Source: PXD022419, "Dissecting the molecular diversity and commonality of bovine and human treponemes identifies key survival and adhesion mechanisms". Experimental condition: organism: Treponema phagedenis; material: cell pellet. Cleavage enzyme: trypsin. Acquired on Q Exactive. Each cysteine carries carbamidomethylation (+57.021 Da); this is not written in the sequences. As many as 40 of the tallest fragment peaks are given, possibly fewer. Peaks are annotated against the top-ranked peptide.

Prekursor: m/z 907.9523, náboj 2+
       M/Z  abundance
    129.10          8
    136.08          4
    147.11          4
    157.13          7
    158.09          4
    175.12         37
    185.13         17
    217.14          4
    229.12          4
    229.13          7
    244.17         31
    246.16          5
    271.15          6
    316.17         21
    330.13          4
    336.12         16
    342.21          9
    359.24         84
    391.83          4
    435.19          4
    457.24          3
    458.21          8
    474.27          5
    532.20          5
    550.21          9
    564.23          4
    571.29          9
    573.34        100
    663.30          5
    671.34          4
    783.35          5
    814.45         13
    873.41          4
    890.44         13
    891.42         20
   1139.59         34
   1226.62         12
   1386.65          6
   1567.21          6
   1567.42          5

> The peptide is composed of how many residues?
Residue count: 17.

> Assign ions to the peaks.
y1 +K	147.11
y2 +P	244.17
y8	814.45
y11 +PNN	1139.59
y12 +S	1226.62
y13 +C	1386.65
b2 +AL	185.13
b3 +M	316.17
y1-H2O	129.10
a2	157.13
int LCSP	458.21
int PTGAMI	571.29

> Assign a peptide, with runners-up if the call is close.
{"ALMLCSPNNPTGAMIPK": "99%"}

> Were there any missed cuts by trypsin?
No site was missed.

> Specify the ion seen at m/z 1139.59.
The peak at m/z 1139.59 is y11: the last 11 residues (PNNPTGAMIPK), charge 1+.

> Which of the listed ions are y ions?
y1, y2, y8, y11, y12 and y13.